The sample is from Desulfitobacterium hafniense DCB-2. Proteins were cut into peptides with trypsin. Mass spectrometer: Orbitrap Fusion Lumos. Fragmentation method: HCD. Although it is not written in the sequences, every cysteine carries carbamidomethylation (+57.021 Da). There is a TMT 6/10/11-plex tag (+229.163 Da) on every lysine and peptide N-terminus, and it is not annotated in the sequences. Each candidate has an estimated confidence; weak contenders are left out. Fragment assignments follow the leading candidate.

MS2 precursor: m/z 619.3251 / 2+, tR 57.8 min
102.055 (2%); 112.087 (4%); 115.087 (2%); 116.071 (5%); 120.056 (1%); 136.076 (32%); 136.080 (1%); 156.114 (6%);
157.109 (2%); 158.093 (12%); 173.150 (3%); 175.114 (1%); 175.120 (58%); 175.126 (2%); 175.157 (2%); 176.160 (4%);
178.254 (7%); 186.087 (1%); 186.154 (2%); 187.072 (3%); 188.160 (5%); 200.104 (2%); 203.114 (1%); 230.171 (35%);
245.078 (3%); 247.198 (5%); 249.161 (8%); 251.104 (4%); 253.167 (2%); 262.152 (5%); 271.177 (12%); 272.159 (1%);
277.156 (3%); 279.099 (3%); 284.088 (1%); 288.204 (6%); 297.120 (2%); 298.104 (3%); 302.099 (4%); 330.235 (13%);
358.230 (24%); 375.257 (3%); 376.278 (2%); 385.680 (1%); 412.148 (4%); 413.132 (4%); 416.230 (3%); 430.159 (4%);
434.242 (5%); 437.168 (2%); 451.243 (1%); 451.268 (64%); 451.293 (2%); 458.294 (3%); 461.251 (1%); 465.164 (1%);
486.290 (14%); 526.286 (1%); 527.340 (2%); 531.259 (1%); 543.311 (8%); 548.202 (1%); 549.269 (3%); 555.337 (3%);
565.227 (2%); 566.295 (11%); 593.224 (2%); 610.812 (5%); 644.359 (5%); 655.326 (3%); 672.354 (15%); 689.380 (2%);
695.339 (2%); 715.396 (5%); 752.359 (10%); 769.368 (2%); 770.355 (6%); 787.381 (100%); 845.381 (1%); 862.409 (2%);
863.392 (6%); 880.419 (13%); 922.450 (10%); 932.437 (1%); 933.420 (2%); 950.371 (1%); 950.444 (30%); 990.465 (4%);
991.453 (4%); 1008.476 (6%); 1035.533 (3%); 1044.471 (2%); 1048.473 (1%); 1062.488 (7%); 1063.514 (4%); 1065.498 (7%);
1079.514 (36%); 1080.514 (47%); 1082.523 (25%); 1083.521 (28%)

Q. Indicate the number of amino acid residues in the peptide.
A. A total of 8 residues.

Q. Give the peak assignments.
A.
ion	m/z
y1 +R	175.120
y2 +L	288.204
y3 +Y	451.268
y4 +D	566.295
y5 +E	695.339
y6 +G	752.359
y7 +Q	880.419
b1 +Q	358.230
b2 +Q	486.290
b3 +G	543.311
b4 +E	672.354
b5 +D	787.381
b6 +Y	950.444
y1-H2O	157.109
y1-NH3	158.093
y2-NH3	271.177
y3-NH3	434.242
y4-NH3	549.269
y7-H2O	862.409
y7-NH3	863.392
b3-NH3	526.286
b4-NH3	655.326
b5-H2O	769.368
b5-NH3	770.355
b6-H2O	932.437
b6-NH3	933.420
a1	330.235
a2	458.294
a4	644.359
a6	922.450
prec-NH3++	610.812
int. QG	186.087
int. GE	187.072
int. ED	245.078
int. YL-CO	249.161
int. DY-CO	251.104
int. YL	277.156
int. DY	279.099
int. GED-H2O	284.088
int. GED	302.099
int. QGED	430.159
int. GEDY	465.164
imm. E	102.055
imm. R-NH3	112.087
imm. Y	136.076
intact tag	230.171

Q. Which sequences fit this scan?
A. QQGEDYLR
Est. probability: 99%

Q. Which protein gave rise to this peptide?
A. Transcriptional regulator, TetR family (Dhaf_1939, B8FR64), residues 72 to 79.

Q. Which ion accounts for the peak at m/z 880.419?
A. The identity of the m/z 880.419 peak is y7: the last 7 residues (QGEDYLR), charge 1+.

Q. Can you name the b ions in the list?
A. b1, b2, b3, b4, b5 and b6.

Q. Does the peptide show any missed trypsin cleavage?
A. No site was missed.